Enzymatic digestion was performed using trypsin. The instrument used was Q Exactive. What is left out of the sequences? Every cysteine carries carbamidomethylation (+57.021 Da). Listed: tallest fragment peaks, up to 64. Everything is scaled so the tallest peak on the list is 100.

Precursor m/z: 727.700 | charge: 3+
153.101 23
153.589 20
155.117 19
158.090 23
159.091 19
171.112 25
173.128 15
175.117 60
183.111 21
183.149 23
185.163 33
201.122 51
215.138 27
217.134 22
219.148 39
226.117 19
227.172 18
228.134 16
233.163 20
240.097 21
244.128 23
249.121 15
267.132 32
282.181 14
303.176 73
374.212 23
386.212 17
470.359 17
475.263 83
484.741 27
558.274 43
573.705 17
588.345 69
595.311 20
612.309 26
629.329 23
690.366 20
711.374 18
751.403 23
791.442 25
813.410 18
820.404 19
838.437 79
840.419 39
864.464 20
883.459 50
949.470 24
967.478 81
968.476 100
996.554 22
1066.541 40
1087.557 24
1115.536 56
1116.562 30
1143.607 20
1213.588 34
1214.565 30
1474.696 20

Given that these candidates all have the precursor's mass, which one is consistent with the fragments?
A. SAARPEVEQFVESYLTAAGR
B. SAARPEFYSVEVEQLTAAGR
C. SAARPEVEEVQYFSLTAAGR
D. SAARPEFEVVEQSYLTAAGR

Candidate A, SAARPEVEQFVESYLTAAGR. Count the b and y ions that match: 17 for A, 7 for B, 9 for C and 9 for D.

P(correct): 99%
Peak labels: 968.476 b9, 475.263 y5, 967.478 y9, 838.437 y8, 303.176 y3, 588.345 y6, 175.117 y1, 1115.536 b10, 558.274 b10++, 1066.541 y10, 840.419 b8, 484.741 b9++, 215.138 int. LT, 612.309 b6, 949.470 y9-H2O, 244.128 int. TAA, 751.403 y7, 158.090 y1-NH3, 374.212 y4, 226.117 int. TAA-H2O, 711.374 b7, 386.212 b4